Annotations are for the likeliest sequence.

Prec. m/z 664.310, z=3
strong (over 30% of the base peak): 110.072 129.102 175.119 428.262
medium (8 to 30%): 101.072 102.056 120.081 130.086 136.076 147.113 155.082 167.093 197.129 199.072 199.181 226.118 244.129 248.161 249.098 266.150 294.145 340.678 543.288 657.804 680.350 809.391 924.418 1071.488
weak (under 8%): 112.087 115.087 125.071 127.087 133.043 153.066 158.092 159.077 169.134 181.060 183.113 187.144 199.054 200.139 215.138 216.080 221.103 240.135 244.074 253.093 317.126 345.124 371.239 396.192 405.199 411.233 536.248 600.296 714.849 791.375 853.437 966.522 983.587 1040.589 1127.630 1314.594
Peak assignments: y_1 +R = 175.12 | y_3 +PV = 371.24 | y_4 +G = 428.26 | y_5 +D = 543.29 | y_6 +H = 680.35 | y_6²⁺ = 340.68 | y_7 +E = 809.39 | y_7²⁺ = 405.20 | y_8 +D = 924.42 | y_9 +F = 1071.49 | y_9²⁺ = 536.25 | y_10²⁺ +K = 600.30 | y_11²⁺ +D = 657.80 | y_1-NH3 = 158.09 | y_4-NH3 = 411.23 | y_7-H2O = 791.38 | y_7-H2O²⁺ = 396.19 | int GP-CO = 127.09 | int GP = 155.08 | int PV-CO = 169.13 | int TL-CO = 187.14 | int PV = 197.13 | int TL = 215.14 | int DK = 244.13 | int HD = 253.09 | imm E = 102.06 | imm H = 110.07 | imm R-NH3 = 112.09 | imm F = 120.08 | imm C(cam) = 133.04
Possible peptides:
1) [Acetyl]-M[Oxidation]C[Carbamidomethyl]TLIDKFDEHDGPVR | highly likely
Explained intensity: 57%
Backbone bonds with an ion: 10 of 15
Protein match: Coatomer subunit alpha (COPA, P53621)
Protein positions: 40-55
Species: Homo sapiens
Neutral mass: 1989.908 Da
Stretches of unproven order: M1-I5, P14-V15

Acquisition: Source species: Homo sapiens. The sample: material: peripheral blood mononuclear cells; treatment: inflammatory stimulation; extract: cytoplasmic protein fraction; method: Q Exactive, shotgun LC-MS/MS. The peptides come from proteins digested with trypsin. Fragmentation technique: HCD.